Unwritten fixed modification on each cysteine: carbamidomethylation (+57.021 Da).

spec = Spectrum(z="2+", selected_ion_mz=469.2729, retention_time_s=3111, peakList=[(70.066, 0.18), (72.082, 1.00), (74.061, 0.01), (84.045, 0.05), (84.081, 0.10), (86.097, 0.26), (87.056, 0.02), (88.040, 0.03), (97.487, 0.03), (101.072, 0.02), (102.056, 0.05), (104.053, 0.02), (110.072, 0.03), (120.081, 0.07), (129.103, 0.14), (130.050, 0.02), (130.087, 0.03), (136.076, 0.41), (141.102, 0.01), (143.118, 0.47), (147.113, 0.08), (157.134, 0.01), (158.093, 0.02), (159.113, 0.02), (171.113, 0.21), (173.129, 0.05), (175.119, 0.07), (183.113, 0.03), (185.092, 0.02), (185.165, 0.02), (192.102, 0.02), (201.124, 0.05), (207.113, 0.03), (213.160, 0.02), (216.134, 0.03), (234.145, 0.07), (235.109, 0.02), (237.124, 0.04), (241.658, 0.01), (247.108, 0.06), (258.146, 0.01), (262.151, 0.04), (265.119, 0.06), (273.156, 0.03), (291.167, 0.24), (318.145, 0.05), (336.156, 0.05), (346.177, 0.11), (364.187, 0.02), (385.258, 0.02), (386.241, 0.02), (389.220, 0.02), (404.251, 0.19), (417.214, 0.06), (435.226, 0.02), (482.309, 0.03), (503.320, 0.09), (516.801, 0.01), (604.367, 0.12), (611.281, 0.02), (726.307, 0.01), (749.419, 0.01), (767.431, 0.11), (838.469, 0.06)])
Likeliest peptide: VAYTVIGSK (99%)
PTMs: none
Chemical formula: C43H72N10O13
Theoretical neutral mass: 936.5280 Da
Precursor mass error: +3.4 ppm
Explained intensity: 83%
Bonds covered: 8 of 8
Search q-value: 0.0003
Neutral mass: 936.531 Da
Assignments:
147.11 → y1+
234.15 → y2+
291.17 → y3+
404.25 → y4+
503.32 → y5+
604.37 → y6+
767.43 → y7+
838.47 → y8+
171.11 → b2+
435.23 → b4+
129.10 → y1-H2O+
130.09 → y1-NH3+
216.13 → y2-H2O+
273.16 → y3-H2O+
386.24 → y4-H2O+
749.42 → y7-H2O+
417.21 → b4-H2O+
143.12 → a2+
173.13 → int(TV-CO)
183.11 → int(TV-H2O)
185.17 → int(VI-CO)
201.12 → int(TV)
207.11 → int(AY-CO)
213.16 → int(VI)
235.11 → int(AY)
237.12 → int(YT-CO)
247.11 → int(YT-H2O)
258.15 → int(IGS)
265.12 → int(YT)
318.15 → int(AYT-H2O)
336.16 → int(AYT)
346.18 → int(YTV-H2O)
364.19 → int(YTV)
72.08 → imm V
74.06 → imm T
84.08 → imm K-NH3
86.10 → imm L/I
136.08 → imm Y

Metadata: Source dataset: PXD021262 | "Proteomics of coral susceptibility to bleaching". Experimental condition: organism: Montipora capitata; material: coral tissue and skeletal matrix. The peptides result from digestion with trypsin. The spectra come from Q Exactive, and fragmentation was by HCD.